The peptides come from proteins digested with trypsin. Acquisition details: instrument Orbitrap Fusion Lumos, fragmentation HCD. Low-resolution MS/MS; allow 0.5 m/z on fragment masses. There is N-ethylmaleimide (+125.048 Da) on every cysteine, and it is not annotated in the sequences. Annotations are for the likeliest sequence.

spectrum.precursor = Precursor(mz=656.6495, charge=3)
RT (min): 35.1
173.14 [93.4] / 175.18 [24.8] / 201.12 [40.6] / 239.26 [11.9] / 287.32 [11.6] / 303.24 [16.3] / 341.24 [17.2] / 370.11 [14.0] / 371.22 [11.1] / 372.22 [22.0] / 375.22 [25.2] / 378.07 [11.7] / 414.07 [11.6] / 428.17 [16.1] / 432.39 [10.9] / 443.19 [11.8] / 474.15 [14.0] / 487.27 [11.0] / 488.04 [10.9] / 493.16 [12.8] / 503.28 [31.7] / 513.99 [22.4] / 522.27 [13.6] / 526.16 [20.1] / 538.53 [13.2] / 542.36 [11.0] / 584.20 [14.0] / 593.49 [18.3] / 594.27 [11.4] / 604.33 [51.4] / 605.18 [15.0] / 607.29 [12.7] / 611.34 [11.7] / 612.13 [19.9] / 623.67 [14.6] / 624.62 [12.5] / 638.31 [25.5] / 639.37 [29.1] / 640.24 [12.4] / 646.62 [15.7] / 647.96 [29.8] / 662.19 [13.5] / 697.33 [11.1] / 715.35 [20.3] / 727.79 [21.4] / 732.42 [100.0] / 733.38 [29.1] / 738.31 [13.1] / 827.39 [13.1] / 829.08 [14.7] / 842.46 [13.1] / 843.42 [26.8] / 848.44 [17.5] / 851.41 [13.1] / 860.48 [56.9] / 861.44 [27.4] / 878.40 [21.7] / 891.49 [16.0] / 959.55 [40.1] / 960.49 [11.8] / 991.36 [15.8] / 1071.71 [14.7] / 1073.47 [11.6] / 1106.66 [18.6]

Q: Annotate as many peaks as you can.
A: 175.18 is y1 +R, 375.22 is y3 +SL, 604.33 is y5 +TQ, 732.42 is y6 +Q, 860.48 is y7 +Q, 959.55 is y8 +V, 1106.66 is y9 +M(ox), 201.12 is b2 +SL, 842.46 is y7-H2O, 843.42 is y7-NH3, 173.14 is a2, 503.28 is y4 or b5, 715.35 is b7-H2O or y6-NH3, 605.18 is y5 M+1, 861.44 is y7 M+1, 960.49 is y8 M+1

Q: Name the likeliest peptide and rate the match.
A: SLTNSETEM(ox)VQQTQSLR, 99%

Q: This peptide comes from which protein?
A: Tripartite motif-containing protein 5 (TRIM5, Q9C035, Homo sapiens), residues 213 to 229.